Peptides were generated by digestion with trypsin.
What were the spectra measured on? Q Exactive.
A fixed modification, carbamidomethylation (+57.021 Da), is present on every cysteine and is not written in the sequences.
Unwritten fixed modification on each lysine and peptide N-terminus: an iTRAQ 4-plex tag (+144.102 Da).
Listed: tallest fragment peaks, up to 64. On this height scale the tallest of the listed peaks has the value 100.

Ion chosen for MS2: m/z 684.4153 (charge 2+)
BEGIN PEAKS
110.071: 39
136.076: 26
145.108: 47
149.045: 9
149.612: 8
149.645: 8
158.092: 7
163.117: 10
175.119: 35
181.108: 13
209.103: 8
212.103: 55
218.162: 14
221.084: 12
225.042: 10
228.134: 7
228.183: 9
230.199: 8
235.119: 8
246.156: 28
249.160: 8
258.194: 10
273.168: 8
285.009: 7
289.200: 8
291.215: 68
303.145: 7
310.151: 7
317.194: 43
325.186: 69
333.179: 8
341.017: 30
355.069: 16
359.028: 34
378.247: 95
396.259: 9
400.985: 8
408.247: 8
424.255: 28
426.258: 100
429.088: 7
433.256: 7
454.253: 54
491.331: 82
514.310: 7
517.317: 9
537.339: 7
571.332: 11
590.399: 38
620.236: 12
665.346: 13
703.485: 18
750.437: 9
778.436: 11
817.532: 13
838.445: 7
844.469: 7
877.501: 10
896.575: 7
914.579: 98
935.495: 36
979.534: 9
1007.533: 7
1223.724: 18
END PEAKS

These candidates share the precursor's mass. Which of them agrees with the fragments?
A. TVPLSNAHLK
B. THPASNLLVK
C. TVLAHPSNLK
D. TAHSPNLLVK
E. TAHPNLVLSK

E.

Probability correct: 99%
Peak labels:
m/z 291.215: y_1+
m/z 378.247: y_2+
m/z 491.331: y_3+
m/z 590.399: y_4+
m/z 703.485: y_5+
m/z 817.532: y_6+
m/z 914.579: y_7+
m/z 246.156: b_1+
m/z 317.194: b_2+
m/z 454.253: b_3+
m/z 665.346: b_5+
m/z 333.179: b_5++
m/z 778.436: b_6+
m/z 877.501: b_7+
m/z 896.575: y_7-H2O+
m/z 517.317: y_8-H2O++
m/z 218.162: a_1+
m/z 289.200: a_2+
m/z 426.258: a_3+
m/z 750.437: a_6+
m/z 181.108: internal AH-CO
m/z 209.103: internal AH
m/z 212.103: internal PN
m/z 228.134: internal NL
m/z 235.119: internal HP
m/z 325.186: internal PNL
m/z 424.255: internal PNLV
m/z 537.339: internal PNLVL
m/z 110.071: Imm-H
m/z 145.108: cleaved tag